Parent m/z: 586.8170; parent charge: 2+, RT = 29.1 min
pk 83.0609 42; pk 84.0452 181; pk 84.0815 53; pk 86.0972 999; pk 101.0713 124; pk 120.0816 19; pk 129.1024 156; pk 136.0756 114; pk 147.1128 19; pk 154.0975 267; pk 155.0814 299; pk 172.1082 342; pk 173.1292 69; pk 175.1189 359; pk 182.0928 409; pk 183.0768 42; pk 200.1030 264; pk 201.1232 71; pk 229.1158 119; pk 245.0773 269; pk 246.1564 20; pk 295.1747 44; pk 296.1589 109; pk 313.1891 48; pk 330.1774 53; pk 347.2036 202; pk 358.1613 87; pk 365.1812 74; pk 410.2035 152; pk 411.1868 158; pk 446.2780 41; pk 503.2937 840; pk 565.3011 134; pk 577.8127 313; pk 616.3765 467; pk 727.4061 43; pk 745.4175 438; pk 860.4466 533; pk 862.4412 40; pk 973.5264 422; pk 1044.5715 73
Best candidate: QALDELGVTAR
Confidence: 99%
Mods: none
Calculated monoisotopic mass: 1171.6197 Da
Precursor error: -0.2 ppm
Intensity explained: 84%
Backbone bonds with an ion: 10 of 10
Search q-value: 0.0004
Order not fixed by the main ion series: none
Explained peaks:
175.1189 y1
246.1564 y2
347.2036 y3
446.2780 y4
503.2937 y5
616.3765 y6
745.4175 y7
860.4466 y8
973.5264 y9
1044.5715 y10
200.1030 b2
313.1891 b3
330.1774 y3-NH3
727.4061 y7-H2O
182.0928 b2-H2O
183.0768 b2-NH3
295.1747 b3-H2O
296.1589 b3-NH3
410.2035 b4-H2O
411.1868 b4-NH3
101.0713 a1
172.1082 a2
577.8127 parent-H2O++
173.1292 internal VT-CO
201.1232 internal VT
245.0773 internal DE
358.1613 internal LDE
84.0452 imm E-H2O
86.0972 imm L/I

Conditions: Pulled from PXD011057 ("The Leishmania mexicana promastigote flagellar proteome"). Source organism: Leishmania mexicana MHOM/GT/2001/U1103. Conditions of this sample: run type: fraction series; time: promastigote stage; material: deflagellated cell bodies; extract: detergent-soluble (1% octylglucoside supernatant); fraction: gel slice 3. Protein cleavage by trypsin. Data acquired on Q Exactive.